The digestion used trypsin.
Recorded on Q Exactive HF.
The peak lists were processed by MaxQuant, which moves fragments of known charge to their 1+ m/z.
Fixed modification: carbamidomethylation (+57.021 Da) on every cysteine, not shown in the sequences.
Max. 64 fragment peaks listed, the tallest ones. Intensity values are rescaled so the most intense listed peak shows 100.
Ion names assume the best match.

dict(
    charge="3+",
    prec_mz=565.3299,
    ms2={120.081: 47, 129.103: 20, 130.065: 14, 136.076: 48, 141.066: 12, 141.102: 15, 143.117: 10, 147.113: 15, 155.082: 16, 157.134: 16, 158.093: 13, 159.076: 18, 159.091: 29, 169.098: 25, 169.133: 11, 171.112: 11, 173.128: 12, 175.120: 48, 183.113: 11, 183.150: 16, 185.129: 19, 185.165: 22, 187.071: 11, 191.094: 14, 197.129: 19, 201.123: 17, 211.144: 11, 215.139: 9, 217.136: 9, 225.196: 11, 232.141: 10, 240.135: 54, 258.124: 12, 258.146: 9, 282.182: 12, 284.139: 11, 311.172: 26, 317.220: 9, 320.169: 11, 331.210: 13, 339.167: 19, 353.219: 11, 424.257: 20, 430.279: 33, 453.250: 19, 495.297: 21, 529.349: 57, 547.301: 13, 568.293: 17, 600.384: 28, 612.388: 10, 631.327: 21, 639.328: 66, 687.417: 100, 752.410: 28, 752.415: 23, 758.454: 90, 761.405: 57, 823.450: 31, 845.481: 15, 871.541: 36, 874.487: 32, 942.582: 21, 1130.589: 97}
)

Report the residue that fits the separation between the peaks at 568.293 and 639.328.
Subtraction gives 71.035, which matches the residue mass of alanine (A) (71.037).

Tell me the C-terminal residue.
Arginine (R).

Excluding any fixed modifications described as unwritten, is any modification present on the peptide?
No, none to report.

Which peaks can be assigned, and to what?
175.120: y1 +R
232.141: y2 +G
331.210: y3 +V
430.279: y4 +V
529.349: y5 +V
600.384: y6 +A
687.417: y7 +S
758.454: y8 +A
871.541: y9 +L
942.582: y10 +A
258.124: b2 +WA
568.293: b6
639.328: b7 +A
752.410: b8 +L
823.450: b9 +A
158.093: y1-NH3
240.135: internal-AAP
258.146: internal-SAV
311.172: internal-AAPA
424.257: internal-PAAAL
495.297: internal-PAAALA
159.091: Imm-W

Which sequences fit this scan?
WAAPAAALALASAVVVGR
Certainty: confident, 99%

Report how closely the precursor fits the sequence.
Theory gives m/z 565.3298; the error is then +0.2 ppm.

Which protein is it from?
Carbon monoxide dehydrogenase subunit G (CoxG) (SRIMR7_20780, A0ABY3Z820), residues 231 to 248.

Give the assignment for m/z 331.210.
That's y3 at m/z 331.210, in other words the last 3 residues (VGR), charge 1+.